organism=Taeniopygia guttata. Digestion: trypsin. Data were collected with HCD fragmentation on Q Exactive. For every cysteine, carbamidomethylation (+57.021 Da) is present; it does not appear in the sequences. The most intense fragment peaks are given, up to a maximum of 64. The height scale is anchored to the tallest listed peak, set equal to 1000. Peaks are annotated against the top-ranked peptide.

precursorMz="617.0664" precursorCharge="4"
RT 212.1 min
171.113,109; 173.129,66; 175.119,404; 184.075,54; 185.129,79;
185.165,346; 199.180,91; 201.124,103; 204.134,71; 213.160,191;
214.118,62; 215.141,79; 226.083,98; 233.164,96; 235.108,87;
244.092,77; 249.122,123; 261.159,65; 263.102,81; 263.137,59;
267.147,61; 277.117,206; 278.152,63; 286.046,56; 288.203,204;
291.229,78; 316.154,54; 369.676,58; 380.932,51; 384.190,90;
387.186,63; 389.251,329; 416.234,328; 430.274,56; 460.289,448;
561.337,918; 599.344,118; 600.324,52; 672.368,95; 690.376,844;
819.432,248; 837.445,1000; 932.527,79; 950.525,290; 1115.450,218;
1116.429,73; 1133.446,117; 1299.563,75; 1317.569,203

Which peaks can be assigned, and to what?
175.119 → y1
288.203 → y2
389.251 → y3
460.289 → y4
561.337 → y5
690.376 → y6
837.445 → y7
950.525 → y8
244.092 → b2
1133.446 → b10
1317.569 → b12
672.368 → y6-H2O
819.432 → y7-H2O
932.527 → y8-H2O
226.083 → b2-H2O
1115.450 → b10-H2O
1116.429 → b10-NH3
1299.563 → b12-H2O
171.113 → int. AV
173.129 → int. TV-CO
185.129 → int. LA
185.165 → int. VL-CO
201.124 → int. TV
213.160 → int. VL
233.164 → int. LF-CO
249.122 → int. FE-CO
261.159 → int. LF
277.117 → int. FE
387.186 → int. SDLA

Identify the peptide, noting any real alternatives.
  ENEDDKTVSDLAVVLFETATLR, probability 0.99